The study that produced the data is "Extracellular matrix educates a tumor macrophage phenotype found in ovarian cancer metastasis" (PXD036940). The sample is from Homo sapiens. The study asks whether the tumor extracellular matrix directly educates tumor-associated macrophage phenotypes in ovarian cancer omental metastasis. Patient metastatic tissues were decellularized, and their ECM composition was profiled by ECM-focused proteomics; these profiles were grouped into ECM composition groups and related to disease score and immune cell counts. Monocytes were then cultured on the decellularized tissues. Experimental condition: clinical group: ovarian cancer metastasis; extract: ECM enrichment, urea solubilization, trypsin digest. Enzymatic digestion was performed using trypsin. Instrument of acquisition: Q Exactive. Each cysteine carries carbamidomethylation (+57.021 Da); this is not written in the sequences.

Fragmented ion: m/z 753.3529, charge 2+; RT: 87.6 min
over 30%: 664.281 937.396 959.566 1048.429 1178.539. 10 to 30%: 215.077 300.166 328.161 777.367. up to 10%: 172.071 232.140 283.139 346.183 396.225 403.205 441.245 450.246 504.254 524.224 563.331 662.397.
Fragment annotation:
* 232.140 = y2 +GR
* 346.183 = y3 +N
* 403.205 = y4 +G
* 504.254 = y5 +T
* 664.281 = y6 +C
* 777.367 = y7 +I
* 937.396 = y8 +C
* 1178.539 = y10 +LQ
* 215.077 = b2 +[Carbamyl]-GN
* 328.161 = b3 +L
* 441.245 = b4 +L
* 1048.429 = y9-NH3
* 524.224 = y9-H2O++
* 300.166 = a3
* 172.071 = internal-GN
Proposed peptides:
1) [Carbamyl]-GNLLQCICTGNGR: 85%
PTMs: carbamylation on the N-terminus; Molecular formula: C58H100N22O21S2; Matched intensity: 86%; Cleavages seen: 10 of 12; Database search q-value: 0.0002; Protein: Fibronectin (FN1, P02751); Protein's organism: Homo sapiens; Order not shown by the fragments: G1-N2, G12-R13